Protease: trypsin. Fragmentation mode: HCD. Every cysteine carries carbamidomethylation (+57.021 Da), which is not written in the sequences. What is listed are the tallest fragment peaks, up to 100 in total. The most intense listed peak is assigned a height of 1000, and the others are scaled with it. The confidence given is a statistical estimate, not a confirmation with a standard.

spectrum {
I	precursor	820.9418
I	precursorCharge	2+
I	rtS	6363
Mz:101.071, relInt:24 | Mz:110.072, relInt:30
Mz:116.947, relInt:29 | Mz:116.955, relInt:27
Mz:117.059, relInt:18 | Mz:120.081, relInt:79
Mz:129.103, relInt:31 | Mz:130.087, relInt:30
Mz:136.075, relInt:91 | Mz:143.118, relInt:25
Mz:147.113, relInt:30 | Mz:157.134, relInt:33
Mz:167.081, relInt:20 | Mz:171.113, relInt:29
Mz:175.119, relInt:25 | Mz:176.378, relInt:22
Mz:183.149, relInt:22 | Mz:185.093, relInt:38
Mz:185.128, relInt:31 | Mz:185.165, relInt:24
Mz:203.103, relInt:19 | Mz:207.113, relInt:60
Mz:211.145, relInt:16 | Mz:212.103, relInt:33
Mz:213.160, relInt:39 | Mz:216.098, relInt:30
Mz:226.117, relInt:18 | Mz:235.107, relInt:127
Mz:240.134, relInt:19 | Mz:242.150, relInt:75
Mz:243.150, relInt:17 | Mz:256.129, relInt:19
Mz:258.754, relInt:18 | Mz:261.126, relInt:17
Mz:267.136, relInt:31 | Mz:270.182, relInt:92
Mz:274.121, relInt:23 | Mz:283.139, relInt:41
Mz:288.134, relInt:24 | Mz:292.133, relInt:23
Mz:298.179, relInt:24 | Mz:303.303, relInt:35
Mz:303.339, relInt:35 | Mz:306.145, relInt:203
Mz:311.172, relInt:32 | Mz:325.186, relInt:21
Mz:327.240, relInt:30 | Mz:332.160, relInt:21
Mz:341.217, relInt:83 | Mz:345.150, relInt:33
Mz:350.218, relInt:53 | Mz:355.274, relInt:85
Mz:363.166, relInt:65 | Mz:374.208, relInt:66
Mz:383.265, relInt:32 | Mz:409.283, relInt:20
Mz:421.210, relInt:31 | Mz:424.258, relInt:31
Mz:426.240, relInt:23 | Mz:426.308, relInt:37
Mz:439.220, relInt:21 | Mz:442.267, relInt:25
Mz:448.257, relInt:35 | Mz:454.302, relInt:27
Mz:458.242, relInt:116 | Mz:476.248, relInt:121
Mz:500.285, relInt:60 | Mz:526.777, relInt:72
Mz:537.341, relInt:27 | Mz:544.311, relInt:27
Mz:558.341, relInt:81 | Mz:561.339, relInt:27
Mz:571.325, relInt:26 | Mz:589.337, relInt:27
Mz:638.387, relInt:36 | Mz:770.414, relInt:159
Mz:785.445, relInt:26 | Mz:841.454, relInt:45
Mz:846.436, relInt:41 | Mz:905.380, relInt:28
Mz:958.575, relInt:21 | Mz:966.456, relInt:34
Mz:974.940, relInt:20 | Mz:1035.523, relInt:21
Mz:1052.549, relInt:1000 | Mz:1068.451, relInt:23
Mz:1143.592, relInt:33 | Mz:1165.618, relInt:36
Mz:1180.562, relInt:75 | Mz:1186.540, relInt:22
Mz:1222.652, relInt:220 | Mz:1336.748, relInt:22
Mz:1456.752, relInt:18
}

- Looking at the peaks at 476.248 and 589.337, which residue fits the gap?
  A residue mass of 113.084, that of leucine or isoleucine (L/I), matches the observed gap of 113.089.

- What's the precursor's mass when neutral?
  1639.869 Da, found by subtracting 1.00728 from the m/z and multiplying the difference by 2.

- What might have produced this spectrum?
  * SFAIGLPNAPDLQAAR, probability 99%

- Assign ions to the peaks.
  175.119 (y1); 558.341 (y5); 770.414 (y7); 841.454 (y8); 1052.549 (y10); 526.777 (y10 2+); 1222.652 (y12); 235.107 (b2); 306.145 (b3); 476.248 (b5); 589.337 (b6); 1035.523 (y10-NH3); 288.134 (b3-H2O); 458.242 (b5-H2O); 571.325 (b6-H2O); 207.113 (a2); 448.257 (a5); 561.339 (a6); 143.118 (IG-CO internal); 157.134 (AI-CO internal); 171.113 (IG internal); 183.149 (LP-CO internal); 185.128 (AI internal); 211.145 (LP internal); 212.103 (PN internal); 242.150 (LQ internal); 283.139 (PNA internal); 325.186 (LPN internal); 101.071 (imm(Q)); 120.081 (imm(F))